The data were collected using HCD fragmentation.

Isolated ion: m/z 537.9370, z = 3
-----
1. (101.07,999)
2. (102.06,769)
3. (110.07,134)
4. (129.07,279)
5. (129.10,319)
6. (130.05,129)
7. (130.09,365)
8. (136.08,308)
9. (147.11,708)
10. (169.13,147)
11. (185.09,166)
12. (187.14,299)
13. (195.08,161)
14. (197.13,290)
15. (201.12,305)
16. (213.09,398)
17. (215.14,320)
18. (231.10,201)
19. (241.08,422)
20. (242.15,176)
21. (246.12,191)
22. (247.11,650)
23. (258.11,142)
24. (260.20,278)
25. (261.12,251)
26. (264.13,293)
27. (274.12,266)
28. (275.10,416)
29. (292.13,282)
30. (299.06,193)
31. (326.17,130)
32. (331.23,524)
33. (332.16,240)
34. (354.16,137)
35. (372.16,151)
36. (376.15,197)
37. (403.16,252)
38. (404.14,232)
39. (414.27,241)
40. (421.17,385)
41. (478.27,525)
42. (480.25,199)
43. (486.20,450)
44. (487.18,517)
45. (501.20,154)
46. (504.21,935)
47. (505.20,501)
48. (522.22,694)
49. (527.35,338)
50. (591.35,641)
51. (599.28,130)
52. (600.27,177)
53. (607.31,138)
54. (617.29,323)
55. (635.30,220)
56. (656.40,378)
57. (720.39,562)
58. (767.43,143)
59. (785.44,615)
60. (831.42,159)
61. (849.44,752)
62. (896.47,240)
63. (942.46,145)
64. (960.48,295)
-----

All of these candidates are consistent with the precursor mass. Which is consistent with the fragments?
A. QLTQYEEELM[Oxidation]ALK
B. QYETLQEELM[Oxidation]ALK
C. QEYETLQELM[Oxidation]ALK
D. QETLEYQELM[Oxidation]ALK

The answer is B.

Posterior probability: 99%
Fragment ions: {"101.07": "a1", "102.06": "Imm-E", "129.10": "y1-H2O", "130.09": "y1-NH3", "136.08": "Imm-Y", "147.11": "y1", "187.14": "internal TL-CO", "197.13": "internal TL-H2O", "213.09": "internal ET-H2O", "215.14": "internal TL", "231.10": "internal ET", "242.15": "internal LQ", "258.11": "internal QE", "260.20": "y2", "264.13": "a2", "274.12": "b2-H2O", "275.10": "b2-NH3", "292.13": "b2", "331.23": "y3", "332.16": "internal LM[Oxidation]A", "403.16": "b3-H2O", "404.14": "b3-NH3", "414.27": "y4-CH4SO", "421.17": "b3", "478.27": "y4", "480.25": "y8-H2O^2", "504.21": "b4-H2O", "505.20": "b4-NH3", "522.22": "b4", "527.35": "y5-CH4SO", "591.35": "y5", "607.31": "a5", "617.29": "b5-H2O", "635.30": "b5", "656.40": "y6-CH4SO", "720.39": "y6", "785.44": "y7-CH4SO", "831.42": "y7-H2O", "849.44": "y7", "960.48": "y8-NH3"}